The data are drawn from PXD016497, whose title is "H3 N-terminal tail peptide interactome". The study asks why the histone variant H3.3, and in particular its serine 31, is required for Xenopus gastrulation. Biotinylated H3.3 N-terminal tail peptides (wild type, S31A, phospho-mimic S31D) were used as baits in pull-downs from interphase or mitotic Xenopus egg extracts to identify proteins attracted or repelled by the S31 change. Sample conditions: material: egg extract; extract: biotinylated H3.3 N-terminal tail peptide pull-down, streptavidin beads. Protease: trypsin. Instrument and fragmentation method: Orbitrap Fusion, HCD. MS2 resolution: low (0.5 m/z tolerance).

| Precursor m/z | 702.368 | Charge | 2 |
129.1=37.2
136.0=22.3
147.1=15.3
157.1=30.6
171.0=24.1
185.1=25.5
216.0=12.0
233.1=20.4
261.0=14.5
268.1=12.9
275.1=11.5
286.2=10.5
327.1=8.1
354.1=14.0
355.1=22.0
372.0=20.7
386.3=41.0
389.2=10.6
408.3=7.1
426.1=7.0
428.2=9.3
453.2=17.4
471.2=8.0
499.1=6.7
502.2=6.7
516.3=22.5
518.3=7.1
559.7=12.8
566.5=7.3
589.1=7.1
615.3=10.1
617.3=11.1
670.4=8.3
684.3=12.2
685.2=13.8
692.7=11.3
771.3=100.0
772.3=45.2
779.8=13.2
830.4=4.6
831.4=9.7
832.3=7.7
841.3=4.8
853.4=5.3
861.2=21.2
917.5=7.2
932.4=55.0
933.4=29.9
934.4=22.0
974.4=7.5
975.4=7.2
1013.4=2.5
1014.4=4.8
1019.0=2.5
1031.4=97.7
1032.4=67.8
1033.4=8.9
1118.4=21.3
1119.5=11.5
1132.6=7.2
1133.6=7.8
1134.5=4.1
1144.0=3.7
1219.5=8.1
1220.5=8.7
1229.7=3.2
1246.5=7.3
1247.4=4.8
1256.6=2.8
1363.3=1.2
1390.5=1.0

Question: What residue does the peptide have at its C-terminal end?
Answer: Arginine, symbol R.

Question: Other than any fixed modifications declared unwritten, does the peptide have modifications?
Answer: The answer is no.

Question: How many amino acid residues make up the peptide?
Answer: Residues: 13.

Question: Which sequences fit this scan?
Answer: ALTSPYPGSQVQR 0.99

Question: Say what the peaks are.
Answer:
imm(Y) 136.0
a2 157.1
b2 185.1
b3-18 268.1
b3 286.2
b4-18 355.1
y7(2+) 386.3
y9(2+) 516.3
y10(2+) 559.7
b6-18 615.3
y5 617.3
y7 771.3
y7 isotope 772.3
y8-17 917.5
y8 934.4
a10 974.4
y9-18 1013.4
y9-17 1014.4
y9 1031.4
y9 isotope 1032.4
y10 1118.4
y10 isotope 1119.5
y11 1219.5
b12 1229.7

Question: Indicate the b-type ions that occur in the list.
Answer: b2, b3 and b12.

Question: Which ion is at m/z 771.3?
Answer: The ion at m/z 771.3 is y7, corresponding to the last 7 residues (PGSQVQR), charge 1+.

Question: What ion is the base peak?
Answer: The signal at m/z 771.3 is annotated y7: the last 7 residues (PGSQVQR), charge 1+.

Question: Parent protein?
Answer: ADP-ribose pyrophosphatase, mitochondrial (nudt9.L, Q0IHC0), residues 50 to 62.